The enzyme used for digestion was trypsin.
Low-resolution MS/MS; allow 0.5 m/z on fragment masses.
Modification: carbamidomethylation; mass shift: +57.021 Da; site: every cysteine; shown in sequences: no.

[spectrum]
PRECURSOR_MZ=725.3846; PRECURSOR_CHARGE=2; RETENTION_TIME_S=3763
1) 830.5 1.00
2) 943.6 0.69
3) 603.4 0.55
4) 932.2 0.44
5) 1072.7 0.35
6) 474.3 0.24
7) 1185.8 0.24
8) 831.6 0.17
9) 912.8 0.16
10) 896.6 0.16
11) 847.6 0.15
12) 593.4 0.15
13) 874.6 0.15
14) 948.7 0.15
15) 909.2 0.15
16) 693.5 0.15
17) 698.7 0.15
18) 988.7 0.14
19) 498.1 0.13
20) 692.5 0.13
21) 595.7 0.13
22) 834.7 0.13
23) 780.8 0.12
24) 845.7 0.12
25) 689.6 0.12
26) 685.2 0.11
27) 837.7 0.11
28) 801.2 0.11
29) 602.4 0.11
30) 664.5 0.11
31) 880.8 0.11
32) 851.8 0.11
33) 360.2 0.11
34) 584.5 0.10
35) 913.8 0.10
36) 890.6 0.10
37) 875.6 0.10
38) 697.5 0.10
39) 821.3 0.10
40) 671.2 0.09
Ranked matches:
- YTLELNLEEAVR, probability 99%
Monoisotopic mass: 1448.7511 Da
Matched intensity: 49%
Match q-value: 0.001
Order taken from the database: Y1-T2, N6-L7, E9-R12
Interpreted peaks:
830.5 → y(7)
943.6 → y(8)
603.4 → y(5)
1072.7 → y(9)
474.3 → y(4)
1185.8 → y(10)
831.6 → y(7) 13C
847.6 → b(7)
593.4 → y(10)++
602.4 → b(5)-H2O
360.2 → b(3)-H2O